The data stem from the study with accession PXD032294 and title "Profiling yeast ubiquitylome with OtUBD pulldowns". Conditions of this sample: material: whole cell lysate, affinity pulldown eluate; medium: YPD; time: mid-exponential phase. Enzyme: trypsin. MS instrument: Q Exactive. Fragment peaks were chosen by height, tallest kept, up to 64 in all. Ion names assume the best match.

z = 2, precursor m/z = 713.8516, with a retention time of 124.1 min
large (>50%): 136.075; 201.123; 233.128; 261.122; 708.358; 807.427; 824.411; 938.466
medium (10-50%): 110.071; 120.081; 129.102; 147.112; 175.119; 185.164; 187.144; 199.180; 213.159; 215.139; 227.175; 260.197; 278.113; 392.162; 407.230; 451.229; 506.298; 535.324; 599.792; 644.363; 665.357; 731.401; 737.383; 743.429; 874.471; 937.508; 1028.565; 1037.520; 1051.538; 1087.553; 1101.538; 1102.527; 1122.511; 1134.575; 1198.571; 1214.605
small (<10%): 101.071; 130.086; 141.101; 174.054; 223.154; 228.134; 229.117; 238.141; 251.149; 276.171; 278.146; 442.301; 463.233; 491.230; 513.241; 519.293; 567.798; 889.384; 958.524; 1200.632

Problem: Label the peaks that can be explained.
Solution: y8 at 938.466; a2 at 201.123; y7 at 807.427; immonium Y at 136.075; y6 at 708.358; y8-CH4SO at 874.471; int(PYM) at 392.162; y9 at 1101.538; y1-H2O at 129.102; y7-CH4SO at 743.429; y6-CH4SO at 644.363; y10 at 1198.571; y10++ at 599.792; y1 at 147.112; y10-CH4SO at 1134.575; y3 at 407.230; y4 at 506.298; y2 at 260.197; y1-NH3 at 130.086; y4-CH4SO at 442.301; b2 at 229.117; int(PYMV) at 491.230; y10-CH4SO++ at 567.798

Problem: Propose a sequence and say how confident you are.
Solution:
#1 DIPYMVSDVM[+15.9949]LK	0.99